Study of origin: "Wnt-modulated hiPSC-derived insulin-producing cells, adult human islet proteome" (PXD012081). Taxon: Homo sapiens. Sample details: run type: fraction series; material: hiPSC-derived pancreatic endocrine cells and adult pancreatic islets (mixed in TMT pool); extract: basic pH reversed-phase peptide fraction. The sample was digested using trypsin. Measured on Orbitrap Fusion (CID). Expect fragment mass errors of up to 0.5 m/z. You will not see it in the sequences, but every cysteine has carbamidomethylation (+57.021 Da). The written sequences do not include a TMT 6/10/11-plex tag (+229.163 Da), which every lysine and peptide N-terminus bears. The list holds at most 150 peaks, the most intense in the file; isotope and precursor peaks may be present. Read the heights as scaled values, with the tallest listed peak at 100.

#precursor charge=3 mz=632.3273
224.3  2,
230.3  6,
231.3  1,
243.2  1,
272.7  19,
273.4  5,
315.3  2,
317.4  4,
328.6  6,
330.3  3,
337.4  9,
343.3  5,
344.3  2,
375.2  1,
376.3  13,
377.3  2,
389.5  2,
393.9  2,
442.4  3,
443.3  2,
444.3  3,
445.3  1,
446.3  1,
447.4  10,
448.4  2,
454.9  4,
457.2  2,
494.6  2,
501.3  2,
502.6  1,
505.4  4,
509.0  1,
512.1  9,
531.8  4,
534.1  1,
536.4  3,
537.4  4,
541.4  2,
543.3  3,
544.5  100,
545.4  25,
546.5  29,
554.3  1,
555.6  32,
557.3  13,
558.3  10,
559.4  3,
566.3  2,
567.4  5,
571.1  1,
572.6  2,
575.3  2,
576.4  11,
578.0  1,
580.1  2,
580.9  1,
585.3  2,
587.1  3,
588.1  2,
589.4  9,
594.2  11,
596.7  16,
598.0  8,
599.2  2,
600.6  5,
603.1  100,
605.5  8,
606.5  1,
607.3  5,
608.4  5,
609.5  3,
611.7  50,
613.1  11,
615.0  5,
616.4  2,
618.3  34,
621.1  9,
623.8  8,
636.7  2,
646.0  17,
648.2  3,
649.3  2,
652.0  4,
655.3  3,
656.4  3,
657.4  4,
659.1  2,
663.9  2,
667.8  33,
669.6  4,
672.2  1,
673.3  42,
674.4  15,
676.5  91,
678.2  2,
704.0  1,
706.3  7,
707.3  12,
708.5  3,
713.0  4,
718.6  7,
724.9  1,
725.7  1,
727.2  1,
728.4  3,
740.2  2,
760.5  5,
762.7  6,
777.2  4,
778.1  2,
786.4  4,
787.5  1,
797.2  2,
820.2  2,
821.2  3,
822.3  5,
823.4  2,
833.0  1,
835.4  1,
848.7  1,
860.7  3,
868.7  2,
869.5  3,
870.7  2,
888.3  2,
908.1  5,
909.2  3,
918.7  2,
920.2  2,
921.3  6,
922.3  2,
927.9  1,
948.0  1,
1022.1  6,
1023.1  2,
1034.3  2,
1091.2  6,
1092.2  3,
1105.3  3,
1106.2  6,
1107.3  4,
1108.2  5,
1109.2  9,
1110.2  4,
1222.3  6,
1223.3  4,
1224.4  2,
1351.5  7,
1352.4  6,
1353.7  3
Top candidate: DGVM[Oxidation]EMNSIEPAK (0.90) or DGVMEM[Oxidation]NSIEPAK (0.05)
Too few site-determining ions to place the modification firmly.
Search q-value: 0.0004
Protein's organism: Homo sapiens
Stretches of unproven order: D1-V3, E5-N7
Peak assignments under the best match: y3++ (272.7); y4++ (337.4); y1 (376.3); y1 M+1 (377.3); y2 (447.4); y2 M+1 (448.4); b3 (501.3); b7++ (512.1); y3 (544.5); y3 M+1 (545.4); b8-H2O++ (546.5); b8++ (555.6); b9-H2O++ (603.1); b9++ (611.7); b4 (648.2); b4 M+1 (649.3); b10-H2O++ (667.8); y4 (673.3); y4 M+1 (674.4); b10++ (676.5)